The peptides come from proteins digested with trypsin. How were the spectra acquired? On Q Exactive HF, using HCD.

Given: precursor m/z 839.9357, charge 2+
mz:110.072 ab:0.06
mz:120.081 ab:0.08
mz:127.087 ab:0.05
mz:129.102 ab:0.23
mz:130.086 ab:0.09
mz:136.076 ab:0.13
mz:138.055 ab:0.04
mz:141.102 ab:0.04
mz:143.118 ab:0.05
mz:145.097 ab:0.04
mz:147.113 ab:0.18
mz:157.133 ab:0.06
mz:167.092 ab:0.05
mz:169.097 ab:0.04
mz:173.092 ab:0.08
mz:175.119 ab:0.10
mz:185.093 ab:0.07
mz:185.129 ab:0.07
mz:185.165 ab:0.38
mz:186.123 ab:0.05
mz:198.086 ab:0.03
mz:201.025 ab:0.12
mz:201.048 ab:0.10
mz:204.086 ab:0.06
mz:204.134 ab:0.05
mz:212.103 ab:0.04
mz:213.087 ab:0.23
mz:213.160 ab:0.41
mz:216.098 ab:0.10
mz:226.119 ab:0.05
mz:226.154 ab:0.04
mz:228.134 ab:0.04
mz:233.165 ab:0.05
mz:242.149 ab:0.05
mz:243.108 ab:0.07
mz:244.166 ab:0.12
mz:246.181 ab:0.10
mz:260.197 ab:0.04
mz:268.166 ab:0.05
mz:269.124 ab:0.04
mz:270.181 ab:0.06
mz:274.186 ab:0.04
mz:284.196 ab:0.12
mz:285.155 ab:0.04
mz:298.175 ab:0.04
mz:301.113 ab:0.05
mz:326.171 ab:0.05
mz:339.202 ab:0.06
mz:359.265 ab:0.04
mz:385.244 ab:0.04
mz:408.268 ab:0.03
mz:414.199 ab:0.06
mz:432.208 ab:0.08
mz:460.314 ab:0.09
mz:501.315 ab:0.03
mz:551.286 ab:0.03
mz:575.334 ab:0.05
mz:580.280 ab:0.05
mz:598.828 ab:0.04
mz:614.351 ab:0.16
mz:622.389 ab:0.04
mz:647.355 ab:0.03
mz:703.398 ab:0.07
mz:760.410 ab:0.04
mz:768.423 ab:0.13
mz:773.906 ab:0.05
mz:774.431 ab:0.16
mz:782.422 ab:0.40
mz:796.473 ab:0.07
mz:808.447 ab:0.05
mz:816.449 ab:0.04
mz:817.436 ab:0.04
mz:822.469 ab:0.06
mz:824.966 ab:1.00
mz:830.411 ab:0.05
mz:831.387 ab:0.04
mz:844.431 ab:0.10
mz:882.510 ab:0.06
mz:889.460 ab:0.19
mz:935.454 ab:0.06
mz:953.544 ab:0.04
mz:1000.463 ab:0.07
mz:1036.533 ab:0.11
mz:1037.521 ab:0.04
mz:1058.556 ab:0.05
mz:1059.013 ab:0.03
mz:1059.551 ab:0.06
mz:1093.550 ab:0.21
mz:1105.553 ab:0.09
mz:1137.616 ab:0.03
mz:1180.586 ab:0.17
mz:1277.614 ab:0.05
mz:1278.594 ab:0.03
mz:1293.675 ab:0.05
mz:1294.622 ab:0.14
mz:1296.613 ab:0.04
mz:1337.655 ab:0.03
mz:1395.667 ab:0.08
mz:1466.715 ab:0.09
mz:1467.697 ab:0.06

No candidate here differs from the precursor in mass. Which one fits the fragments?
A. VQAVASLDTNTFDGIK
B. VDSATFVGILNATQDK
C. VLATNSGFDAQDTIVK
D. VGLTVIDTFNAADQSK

(C)
Matched ions (b and y): 3 for A, 1 for B, 17 for C and 2 for D.

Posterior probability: 99%
Peaks accounted for:
imm(F) 120.08
y1-H2O 129.10
y1-NH3 130.09
y1 147.11
a2 185.17
b2 213.16
y2 246.18
b3 284.20
y3 359.27
b4 385.24
y4 460.31
y5 575.33
y6 703.40
y7 774.43
y8 889.46
y9 1036.53
y10 1093.55
y11 1180.59
y12-NH3 1277.61
y12 1294.62
y13 1395.67
y14 1466.72